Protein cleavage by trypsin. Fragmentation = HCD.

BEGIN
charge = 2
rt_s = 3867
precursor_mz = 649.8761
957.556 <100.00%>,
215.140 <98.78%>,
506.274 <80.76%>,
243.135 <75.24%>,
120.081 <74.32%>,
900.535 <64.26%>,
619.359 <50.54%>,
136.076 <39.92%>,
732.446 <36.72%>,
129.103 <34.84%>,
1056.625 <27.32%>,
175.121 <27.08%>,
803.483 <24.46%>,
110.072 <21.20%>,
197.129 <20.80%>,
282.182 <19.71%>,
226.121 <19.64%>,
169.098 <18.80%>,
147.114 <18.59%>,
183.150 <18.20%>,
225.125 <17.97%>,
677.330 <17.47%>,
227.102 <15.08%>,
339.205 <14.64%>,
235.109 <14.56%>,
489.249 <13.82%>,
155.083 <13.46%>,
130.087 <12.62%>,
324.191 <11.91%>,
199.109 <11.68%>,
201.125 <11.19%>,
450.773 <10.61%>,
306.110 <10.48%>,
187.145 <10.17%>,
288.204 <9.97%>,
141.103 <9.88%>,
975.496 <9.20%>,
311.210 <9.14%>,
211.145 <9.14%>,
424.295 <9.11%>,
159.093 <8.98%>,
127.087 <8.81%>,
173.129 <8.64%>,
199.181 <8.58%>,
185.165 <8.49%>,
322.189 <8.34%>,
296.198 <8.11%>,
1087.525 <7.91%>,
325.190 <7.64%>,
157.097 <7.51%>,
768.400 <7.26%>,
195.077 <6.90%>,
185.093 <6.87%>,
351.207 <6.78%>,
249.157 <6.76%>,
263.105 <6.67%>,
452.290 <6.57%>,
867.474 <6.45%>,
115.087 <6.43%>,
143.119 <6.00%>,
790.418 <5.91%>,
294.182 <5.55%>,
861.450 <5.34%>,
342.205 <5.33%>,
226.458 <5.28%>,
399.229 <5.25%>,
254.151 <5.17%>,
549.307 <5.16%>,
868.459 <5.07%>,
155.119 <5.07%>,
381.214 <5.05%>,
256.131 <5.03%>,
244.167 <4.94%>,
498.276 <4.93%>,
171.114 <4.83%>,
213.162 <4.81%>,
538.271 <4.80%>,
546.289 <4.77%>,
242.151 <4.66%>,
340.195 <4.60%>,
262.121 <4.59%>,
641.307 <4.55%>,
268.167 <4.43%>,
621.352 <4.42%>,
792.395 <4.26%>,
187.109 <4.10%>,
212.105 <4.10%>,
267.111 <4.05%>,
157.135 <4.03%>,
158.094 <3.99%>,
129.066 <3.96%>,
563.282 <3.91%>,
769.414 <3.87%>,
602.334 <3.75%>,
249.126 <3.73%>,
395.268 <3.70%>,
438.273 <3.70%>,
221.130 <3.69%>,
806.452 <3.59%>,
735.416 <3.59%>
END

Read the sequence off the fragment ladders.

At charge 2+, a precursor m/z of 649.8761 gives a neutral mass of 1297.738 Da.

From a start of water plus a proton (19.018), the y ions read from the C-terminal end:
y1 175.121: +156.103 = R
y2 322.189: +147.068 = F
y4 506.274: +184.085 = a gap, perhaps P + S
y5 619.359: +113.085 = L/I
y6 732.446: +113.087 = L/I
y7 803.483: +71.037 = A
y8 900.535: +97.052 = P
y9 957.556: +57.021 = G
y10 1056.625: +99.069 = V
Step from the final y ion to the whole peptide (MH+): 242.12 = a gap, perhaps E + L/I, or K + N, or N + Q

b ions: N-terminus first, starting mass one proton (1.007):
b2 243.135: +242.128 = a gap, perhaps E + L/I, or K + N
b3 342.205: +99.070 = V
b4 399.229: +57.024 = G

That gives [gap 242.128]VGPALL[gap 184.085]FR; these steps do not settle the rest. L stands for leucine or isoleucine, which have the same mass.

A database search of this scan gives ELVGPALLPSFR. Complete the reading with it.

EL accounts for the 242.128 gap (calc. 242.127).
PS accounts for the 184.085 gap (calc. 184.085).
Peptide mass: 1297.739 Da (calculated).

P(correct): 99%
Fragment matches:
120.081  imm F
127.087  internal-GP-CO
129.103  internal-VG-CO
141.103  internal-PA-CO
155.083  internal-GP
157.097  internal-VG
158.094  y1-NH3
169.098  internal-PA
175.121  y1
183.150  internal-LP-CO
185.093  internal-PS
185.165  internal-LV-CO
211.145  internal-LP
213.162  internal-LV
215.140  a2
225.125  b2-H2O
226.121  internal-GPA
235.109  internal-SF
243.135  b2
254.151  internal-VGP
282.182  internal-PAL
322.189  y2
324.191  b3-H2O
325.190  internal-VGPA
339.205  internal-GPAL
342.205  b3
381.214  b4-H2O
395.268  internal-PALL
399.229  b4
450.773  y8(2+)
489.249  y4-NH3
506.274  y4
549.307  b6-H2O
602.334  y5-NH3
619.359  y5
732.446  y6
803.483  y7
900.535  y8
957.556  y9
1056.625  y10